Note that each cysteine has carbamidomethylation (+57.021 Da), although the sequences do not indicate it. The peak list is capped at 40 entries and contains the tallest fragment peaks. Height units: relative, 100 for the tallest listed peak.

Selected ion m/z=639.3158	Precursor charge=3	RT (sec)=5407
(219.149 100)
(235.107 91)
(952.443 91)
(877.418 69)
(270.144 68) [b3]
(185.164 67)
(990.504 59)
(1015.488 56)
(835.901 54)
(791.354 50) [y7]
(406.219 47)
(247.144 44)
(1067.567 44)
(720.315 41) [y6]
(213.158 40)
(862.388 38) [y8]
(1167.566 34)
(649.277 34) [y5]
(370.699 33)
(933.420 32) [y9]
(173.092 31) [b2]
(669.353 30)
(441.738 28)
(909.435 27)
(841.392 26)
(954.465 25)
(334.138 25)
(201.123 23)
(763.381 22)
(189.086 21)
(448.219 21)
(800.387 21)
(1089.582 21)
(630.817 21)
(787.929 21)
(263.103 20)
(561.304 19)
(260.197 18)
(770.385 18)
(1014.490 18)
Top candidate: TAPSAVTAAAAAAAAAEEESR (90%)
Modifications: none
Elemental formula: C78H130N24O32
Bonds covered: 7 of 20
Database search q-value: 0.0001
Observed mass: 1914.926 Da
Order taken from the database: T1-A2, S4-A12, E17-R21

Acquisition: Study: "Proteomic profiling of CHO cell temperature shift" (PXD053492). The sample under study is from Cricetulus griseus. Recorded for this sample: strain: CHO-K1 (monoclonal antibody producing); material: cells; medium: SFM-II; treatment: temperature shift to 31 °C. Cleaved with trypsin. How were the spectra acquired? On Orbitrap Eclipse, using HCD.